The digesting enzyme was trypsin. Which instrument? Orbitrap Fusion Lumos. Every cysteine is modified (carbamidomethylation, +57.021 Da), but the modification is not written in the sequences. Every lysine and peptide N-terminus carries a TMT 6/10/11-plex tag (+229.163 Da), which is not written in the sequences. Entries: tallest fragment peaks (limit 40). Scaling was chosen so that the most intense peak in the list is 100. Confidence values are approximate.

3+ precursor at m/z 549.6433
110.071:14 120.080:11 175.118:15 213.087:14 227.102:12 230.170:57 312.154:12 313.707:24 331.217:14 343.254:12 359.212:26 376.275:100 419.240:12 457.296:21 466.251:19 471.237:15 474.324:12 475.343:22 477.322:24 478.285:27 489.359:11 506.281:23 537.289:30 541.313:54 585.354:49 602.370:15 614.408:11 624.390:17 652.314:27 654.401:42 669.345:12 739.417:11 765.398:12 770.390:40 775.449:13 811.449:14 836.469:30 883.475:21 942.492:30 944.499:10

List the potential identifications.
LNQPEPDFTK [99%]

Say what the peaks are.
376.28 → y1
477.32 → y2
624.39 → y3
739.42 → y4
836.47 → y5
343.25 → b1
457.30 → b2
585.35 → b3
811.45 → b5
120.08 → Imm-F
230.17 → intact tag